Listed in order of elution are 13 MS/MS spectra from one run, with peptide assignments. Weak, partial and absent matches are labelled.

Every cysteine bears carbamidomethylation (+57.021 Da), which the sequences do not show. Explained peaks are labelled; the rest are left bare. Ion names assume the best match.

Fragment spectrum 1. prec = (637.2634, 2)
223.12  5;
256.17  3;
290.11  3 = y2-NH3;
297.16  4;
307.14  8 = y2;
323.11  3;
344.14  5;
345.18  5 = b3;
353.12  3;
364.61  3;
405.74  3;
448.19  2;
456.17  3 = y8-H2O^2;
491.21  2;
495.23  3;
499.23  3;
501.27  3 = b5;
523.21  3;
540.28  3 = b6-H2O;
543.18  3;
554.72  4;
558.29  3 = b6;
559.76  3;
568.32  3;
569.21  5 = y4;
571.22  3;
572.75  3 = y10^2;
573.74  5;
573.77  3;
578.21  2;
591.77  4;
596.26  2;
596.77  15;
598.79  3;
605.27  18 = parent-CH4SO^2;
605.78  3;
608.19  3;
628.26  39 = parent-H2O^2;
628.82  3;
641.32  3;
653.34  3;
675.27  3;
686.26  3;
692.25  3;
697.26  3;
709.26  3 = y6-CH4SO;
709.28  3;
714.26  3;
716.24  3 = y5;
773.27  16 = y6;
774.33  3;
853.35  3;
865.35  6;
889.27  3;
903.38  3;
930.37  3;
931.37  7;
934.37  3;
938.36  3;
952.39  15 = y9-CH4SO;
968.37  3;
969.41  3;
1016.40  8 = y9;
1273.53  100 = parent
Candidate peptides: {"EKSGVGM(+15.99)M(+15.99)DCK": "99%"}
PTMs: oxidation on M7 and oxidation on M8
Share of listed intensity explained: 59%
Bond coverage: 7 of 10
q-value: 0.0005
From protein: Elongation factor Ts (tsf, B8GWS2)
Species: Caulobacter vibrioides
Precursor neutral mass: 1272.512 Da

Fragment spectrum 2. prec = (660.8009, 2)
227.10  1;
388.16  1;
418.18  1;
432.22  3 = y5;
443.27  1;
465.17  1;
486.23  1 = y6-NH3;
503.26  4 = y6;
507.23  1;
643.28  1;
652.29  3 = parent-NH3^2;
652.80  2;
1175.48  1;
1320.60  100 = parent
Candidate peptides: {"RDDCTGLAGGGNK": "60%"}
Precursor neutral mass: 1319.587 Da

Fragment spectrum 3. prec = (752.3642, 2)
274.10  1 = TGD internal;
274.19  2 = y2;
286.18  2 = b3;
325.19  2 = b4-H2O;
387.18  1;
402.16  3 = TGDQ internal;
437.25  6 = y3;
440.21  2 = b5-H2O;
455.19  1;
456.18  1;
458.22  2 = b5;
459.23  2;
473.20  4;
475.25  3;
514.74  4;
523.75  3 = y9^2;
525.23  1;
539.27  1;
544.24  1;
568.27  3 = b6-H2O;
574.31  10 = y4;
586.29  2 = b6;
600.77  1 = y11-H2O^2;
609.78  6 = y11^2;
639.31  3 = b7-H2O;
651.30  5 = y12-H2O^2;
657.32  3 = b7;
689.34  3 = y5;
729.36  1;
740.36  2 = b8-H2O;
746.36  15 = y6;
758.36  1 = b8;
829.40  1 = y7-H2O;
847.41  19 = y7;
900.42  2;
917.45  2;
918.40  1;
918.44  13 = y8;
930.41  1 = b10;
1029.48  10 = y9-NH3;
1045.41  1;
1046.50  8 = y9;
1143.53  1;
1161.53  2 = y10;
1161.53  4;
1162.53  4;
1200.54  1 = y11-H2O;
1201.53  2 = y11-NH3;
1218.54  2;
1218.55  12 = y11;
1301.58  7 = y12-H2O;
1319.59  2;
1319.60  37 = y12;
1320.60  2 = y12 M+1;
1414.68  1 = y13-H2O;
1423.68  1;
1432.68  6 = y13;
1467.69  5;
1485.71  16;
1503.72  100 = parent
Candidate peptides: {"ALTGDQATGDHYVR": "99%"}
PTMs: none
Share of listed intensity explained: 83%
Bond coverage: 12 of 13
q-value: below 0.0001
From protein: Anti-anti sigma factor/receiver protein PhyR (phyR, A0A0H3CBZ6)
Species: Caulobacter vibrioides
Precursor neutral mass: 1502.714 Da

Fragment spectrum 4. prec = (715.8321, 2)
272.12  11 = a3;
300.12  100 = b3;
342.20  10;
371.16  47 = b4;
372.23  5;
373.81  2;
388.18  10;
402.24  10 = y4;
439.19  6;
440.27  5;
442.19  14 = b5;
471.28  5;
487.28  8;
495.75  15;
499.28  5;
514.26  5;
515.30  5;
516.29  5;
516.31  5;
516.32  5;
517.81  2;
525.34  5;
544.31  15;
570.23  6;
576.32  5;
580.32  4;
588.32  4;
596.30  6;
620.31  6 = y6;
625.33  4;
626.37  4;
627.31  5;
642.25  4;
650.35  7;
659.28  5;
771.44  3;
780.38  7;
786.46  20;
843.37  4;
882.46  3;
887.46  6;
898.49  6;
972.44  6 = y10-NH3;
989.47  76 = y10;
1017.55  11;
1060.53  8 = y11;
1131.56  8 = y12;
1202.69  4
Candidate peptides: {"(+42.01)-ADAAAPNASSMPSAK": "90%"}
PTMs: acetylation on the N-terminus
Share of listed intensity explained: 55%
Bond coverage: 5 of 14
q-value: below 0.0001
From protein: Flagellar biosynthesis protein FlhA (flhA, Q03845)
Species: Caulobacter vibrioides
Precursor neutral mass: 1429.650 Da

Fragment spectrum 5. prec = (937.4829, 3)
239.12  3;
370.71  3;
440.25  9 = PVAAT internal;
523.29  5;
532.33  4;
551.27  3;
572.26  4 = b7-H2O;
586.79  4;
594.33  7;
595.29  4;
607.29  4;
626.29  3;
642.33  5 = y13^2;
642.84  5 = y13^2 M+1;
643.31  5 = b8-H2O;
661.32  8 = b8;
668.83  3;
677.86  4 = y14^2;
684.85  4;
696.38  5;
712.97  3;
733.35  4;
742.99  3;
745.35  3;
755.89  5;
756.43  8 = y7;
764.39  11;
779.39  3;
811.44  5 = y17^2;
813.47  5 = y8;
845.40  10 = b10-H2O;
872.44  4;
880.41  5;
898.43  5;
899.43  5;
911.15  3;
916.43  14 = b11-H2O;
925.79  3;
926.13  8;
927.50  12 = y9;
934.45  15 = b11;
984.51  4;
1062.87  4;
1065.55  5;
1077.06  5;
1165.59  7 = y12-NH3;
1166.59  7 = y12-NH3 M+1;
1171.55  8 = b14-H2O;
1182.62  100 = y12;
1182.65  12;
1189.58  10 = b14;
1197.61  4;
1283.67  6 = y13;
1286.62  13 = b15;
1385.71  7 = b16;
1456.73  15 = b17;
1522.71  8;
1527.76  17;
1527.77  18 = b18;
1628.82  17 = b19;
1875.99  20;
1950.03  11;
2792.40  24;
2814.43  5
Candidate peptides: {"TATGASTATTAPSAPVAATPSANGPQATIAR": "90%"}
PTMs: none
Share of listed intensity explained: 57%
Bond coverage: 11 of 30
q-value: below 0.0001
From protein: Type II secretion pathway protein D (pulD, A0A0H3C3Y1)
Species: Caulobacter vibrioides
Precursor neutral mass: 2809.427 Da

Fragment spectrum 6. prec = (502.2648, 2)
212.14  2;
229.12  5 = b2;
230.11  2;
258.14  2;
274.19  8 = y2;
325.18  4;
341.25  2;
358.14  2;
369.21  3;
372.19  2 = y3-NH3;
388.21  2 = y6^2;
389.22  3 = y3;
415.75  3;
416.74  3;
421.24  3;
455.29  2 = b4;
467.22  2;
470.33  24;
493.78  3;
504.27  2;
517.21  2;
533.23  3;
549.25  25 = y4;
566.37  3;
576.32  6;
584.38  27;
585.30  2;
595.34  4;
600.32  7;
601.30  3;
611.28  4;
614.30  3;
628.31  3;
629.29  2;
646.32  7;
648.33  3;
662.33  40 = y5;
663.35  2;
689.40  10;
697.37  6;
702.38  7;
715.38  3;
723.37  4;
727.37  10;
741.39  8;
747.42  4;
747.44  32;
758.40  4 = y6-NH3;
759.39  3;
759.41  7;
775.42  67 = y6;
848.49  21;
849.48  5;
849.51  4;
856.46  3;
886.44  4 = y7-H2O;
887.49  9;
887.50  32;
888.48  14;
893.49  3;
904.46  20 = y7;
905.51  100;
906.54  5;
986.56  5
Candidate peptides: {"VEILCDVR": "99%"}
PTMs: only the fixed ones
Share of listed intensity explained: 29%
Bond coverage: 6 of 7
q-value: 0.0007
From protein: Protein-L-isoaspartate O-methyltransferase (pcm, B8GX51)
Species: Caulobacter vibrioides
Precursor neutral mass: 1002.515 Da
Another precursor seems to contribute: VGTYNPLLK/2 at m/z 502.79, with y4 470.33, y5 584.38, y6 747.44, y7 848.49, y8 905.51

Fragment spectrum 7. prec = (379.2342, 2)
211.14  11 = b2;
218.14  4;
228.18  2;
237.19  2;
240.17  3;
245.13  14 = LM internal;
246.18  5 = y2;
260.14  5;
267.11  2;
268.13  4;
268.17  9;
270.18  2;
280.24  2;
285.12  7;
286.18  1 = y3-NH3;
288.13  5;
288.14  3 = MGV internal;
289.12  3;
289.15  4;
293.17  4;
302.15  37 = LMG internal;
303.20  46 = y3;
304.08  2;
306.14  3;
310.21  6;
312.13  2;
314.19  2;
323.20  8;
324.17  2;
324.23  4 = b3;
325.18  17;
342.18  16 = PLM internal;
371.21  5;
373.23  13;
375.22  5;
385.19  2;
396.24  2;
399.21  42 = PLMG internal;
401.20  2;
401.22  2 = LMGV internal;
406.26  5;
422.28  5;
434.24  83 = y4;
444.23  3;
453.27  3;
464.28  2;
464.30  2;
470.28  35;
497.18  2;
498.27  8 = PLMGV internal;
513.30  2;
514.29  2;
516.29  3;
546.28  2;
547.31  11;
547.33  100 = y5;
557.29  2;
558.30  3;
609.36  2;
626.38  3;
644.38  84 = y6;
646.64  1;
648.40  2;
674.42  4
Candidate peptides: {"IPLMGVK": "99%"}
PTMs: none
Share of listed intensity explained: 67%
Bond coverage: 5 of 6
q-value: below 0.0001
From protein: Bacterial ceramide synthase (bcerS, A0A0H3C8X0)
Species: Caulobacter vibrioides
Precursor neutral mass: 756.454 Da

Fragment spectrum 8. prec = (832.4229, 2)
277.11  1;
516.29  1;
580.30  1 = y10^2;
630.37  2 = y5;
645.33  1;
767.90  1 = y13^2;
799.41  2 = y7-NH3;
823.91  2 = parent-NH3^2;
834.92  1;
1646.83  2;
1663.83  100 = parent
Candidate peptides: {"EFVEETLGEEGLRR": "60%"}
Precursor neutral mass: 1662.831 Da

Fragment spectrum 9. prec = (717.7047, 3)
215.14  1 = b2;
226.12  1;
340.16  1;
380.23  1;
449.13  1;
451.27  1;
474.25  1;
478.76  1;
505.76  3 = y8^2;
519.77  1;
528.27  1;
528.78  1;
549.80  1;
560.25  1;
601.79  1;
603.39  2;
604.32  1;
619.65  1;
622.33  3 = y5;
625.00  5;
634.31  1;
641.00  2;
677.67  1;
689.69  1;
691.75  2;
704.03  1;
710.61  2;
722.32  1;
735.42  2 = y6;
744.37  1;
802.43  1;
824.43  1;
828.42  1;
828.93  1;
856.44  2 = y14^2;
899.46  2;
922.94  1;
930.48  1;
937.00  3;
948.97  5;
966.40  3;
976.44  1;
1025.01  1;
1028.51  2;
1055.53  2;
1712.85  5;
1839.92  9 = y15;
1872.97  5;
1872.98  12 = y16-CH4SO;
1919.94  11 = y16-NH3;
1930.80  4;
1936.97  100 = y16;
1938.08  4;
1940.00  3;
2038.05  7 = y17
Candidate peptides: {"ITPQGYREPVQM(+15.99)INLGYR": "90%"}
PTMs: oxidation on M12
Share of listed intensity explained: 65%
Bond coverage: 7 of 17
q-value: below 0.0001
From protein: TonB-dependent receptor (CCNA_00858, A0A0H3C6P3)
Species: Caulobacter vibrioides
Precursor neutral mass: 2150.092 Da

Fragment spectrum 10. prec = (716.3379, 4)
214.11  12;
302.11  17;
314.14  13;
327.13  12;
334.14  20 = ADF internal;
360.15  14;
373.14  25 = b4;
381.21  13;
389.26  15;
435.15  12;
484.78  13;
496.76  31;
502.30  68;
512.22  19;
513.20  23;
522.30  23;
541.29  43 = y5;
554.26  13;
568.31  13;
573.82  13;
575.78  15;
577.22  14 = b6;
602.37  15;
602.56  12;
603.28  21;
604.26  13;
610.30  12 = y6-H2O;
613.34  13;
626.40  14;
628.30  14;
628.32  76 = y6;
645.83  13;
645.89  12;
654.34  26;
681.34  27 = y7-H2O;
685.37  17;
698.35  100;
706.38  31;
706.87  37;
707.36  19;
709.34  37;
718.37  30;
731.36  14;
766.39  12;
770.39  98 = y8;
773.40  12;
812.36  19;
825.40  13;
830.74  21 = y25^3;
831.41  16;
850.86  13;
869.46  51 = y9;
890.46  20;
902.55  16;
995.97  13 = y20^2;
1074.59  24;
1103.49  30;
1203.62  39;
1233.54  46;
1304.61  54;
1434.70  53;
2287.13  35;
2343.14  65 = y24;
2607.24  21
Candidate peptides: {"DAADFGPPTGEAHADIDEAIVAASGATHR": "90%"}
PTMs: none
Share of listed intensity explained: 28%
Bond coverage: 8 of 28
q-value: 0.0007
From protein: Aerobic-type carbon monoxide dehydrogenase, small subunit CoxS (CCNA_00022, A0A0H3C536)
Species: Caulobacter vibrioides
Precursor neutral mass: 2861.322 Da

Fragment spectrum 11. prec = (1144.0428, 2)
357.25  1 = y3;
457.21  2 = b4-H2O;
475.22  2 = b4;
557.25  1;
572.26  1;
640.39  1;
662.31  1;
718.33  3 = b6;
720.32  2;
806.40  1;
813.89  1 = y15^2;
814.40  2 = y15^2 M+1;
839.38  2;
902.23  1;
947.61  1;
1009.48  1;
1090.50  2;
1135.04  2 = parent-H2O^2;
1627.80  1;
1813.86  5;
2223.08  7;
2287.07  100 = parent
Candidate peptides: {"(-17.03)-QYTVWGQVTEGM(+15.99)EHVDALPK": "60%"}
Precursor neutral mass: 2286.071 Da

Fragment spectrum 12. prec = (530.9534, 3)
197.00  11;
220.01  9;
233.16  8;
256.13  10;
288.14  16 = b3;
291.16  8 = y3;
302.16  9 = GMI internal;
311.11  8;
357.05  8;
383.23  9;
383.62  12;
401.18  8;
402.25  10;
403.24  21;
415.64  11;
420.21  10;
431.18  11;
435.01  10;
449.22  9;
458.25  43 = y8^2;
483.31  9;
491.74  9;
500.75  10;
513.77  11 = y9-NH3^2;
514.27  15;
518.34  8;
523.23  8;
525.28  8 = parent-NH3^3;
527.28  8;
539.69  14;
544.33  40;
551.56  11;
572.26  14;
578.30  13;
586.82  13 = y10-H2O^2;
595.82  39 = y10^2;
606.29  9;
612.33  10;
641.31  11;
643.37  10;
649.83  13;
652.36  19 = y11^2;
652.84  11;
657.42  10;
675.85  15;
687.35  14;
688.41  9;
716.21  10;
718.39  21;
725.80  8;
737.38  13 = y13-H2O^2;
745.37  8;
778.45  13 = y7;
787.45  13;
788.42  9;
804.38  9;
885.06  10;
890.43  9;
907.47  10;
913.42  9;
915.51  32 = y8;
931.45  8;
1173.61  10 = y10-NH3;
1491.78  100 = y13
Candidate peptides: {"VGMIFQHFNLLSGK": "90%"}
PTMs: none
Share of listed intensity explained: 37%
Bond coverage: 6 of 13
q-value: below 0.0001
From protein: Methionine import ATP-binding protein MetN (metN, Q9A502)
Species: Caulobacter vibrioides
Precursor neutral mass: 1589.838 Da

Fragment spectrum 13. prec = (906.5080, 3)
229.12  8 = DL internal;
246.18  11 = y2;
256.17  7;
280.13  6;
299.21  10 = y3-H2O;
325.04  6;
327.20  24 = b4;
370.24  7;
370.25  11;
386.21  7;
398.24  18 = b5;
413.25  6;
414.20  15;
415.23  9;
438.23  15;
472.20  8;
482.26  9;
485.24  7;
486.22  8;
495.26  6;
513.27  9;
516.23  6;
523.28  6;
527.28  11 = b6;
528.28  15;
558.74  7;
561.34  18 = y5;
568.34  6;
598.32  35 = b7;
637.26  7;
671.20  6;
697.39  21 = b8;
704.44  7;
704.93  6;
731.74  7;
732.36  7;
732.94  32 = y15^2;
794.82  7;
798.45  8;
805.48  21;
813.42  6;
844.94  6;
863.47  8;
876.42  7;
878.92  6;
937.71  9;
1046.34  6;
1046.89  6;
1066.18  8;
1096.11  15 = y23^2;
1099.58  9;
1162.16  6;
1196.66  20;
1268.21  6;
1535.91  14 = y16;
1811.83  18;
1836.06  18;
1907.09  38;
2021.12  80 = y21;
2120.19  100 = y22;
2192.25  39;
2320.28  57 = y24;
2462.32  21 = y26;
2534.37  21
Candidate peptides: {"ALAAAEAVDADLAAGRPVGPLAGVPFAVK": "90%"}
PTMs: none
Share of listed intensity explained: 49%
Bond coverage: 10 of 28
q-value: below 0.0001
From protein: AtzE family amidohydrolase (CCNA_02696, A0A0H3CAH9)
Species: Caulobacter vibrioides
Precursor neutral mass: 2716.502 Da

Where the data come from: The sample was sourced from Caulobacter vibrioides NA1000. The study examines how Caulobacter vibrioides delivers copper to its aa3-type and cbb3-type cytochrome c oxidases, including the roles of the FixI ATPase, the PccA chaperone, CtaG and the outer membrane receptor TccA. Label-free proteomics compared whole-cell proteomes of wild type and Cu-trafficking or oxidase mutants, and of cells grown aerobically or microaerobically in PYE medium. Washed cell pellets lysed by pressure disruption with 0.01% SDS; FASP with DTT/iodoacetamide and overnight trypsin digestion; nanoElute C18 25 cm nano-LC coupled to timsTOF Pro, DDA-PASEF, Mascot search. Sample details: strain: NA1000; material: whole cells. Peptides were generated by digestion with trypsin. The peptides were measured on timsTOF Pro.